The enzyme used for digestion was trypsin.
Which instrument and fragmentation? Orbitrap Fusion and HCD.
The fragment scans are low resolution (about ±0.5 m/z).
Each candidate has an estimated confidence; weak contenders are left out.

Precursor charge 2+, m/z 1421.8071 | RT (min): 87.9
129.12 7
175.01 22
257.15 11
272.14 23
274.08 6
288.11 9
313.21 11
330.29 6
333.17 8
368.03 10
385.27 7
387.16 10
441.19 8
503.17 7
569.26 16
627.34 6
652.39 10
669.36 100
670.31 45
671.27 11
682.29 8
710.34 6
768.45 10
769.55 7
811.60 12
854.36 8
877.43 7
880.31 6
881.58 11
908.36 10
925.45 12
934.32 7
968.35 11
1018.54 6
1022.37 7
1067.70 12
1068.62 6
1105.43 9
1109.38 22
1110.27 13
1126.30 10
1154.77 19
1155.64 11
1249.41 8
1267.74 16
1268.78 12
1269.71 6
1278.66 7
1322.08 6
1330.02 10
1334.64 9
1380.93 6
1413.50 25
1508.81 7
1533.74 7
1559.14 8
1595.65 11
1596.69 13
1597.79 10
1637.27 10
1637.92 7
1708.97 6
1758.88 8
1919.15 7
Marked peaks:
669.36 → y6
670.31 → y6+i
175.01 → y1
1154.77 → y11
1267.74 → y12
569.26 → b5
925.45 → b8
1067.70 → y10
811.60 → b7
1268.78 → y12+i
1155.64 → y11+i
881.58 → y8
313.21 → b3
1330.02 → y24^2
768.45 → y7
387.16 → y3
908.36 → b8-17
652.39 → y6-17
288.11 → y2
1334.64 → b12
682.29 → b6
854.36 → y16^2
441.19 → b4
1758.88 → b16-17
1508.81 → y14
1022.37 → b9
1068.62 → y10+i
1380.93 → y13
Best match: AIQQQIENPLAQQILSGELVPGKVIR (very high, 99%)
Modified residues: none | Elemental formula: C126H216N36O38 | Calculated mass: 2841.6076 Da | Precursor error: -2.8 ppm | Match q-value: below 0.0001 | Neutral mass: 2841.600 Da | Stretches of unproven order: A1-I2, A11-Q12, G17-E18, P21-K23